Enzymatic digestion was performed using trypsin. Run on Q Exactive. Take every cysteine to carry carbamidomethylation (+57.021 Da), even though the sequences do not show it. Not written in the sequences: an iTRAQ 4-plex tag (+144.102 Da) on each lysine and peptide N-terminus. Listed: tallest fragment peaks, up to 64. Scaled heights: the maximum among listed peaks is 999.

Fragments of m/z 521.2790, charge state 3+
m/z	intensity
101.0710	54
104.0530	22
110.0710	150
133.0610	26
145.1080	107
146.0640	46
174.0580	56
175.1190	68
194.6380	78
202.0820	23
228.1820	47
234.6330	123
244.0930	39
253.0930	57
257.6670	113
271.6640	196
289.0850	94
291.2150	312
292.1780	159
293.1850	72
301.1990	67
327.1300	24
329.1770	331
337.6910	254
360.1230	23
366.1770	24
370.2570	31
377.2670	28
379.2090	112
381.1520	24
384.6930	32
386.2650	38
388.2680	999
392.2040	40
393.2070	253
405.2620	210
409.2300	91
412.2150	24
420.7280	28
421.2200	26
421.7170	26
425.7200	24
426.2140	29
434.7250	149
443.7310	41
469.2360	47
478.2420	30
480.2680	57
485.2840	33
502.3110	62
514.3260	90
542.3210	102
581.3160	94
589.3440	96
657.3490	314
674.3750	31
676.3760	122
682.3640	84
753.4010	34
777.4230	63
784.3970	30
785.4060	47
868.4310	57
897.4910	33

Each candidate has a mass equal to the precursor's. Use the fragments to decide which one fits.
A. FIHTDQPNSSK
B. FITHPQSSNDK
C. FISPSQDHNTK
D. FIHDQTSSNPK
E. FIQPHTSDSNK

Option D: FIHDQTSSNPK.

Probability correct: 99%
Interpreted peaks: 388.2680 -> y2, 329.1770 -> b4++, 657.3490 -> b4, 291.2150 -> y1, 393.2070 -> b5++, 405.2620 -> b2, 271.6640 -> b3++, 292.1780 -> b1, 110.0710 -> immonium H, 434.7250 -> b6-H2O++, 676.3760 -> y5, 145.1080 -> whole tag, 542.3210 -> b3, 589.3440 -> y4, 514.3260 -> a3, 194.6380 -> y2++, 777.4230 -> y6, 502.3110 -> y3, 253.0930 -> internal-HD, 101.0710 -> immonium Q, 785.4060 -> b5, 443.7310 -> b6++, 244.0930 -> internal-DQ, 485.2840 -> y3-NH3, 384.6930 -> b5-NH3++, 370.2570 -> y2-H2O, 478.2420 -> b7-H2O++, 377.2670 -> a2, 366.1770 -> internal-IHD, 381.1520 -> internal-HDQ, 202.0820 -> internal-SN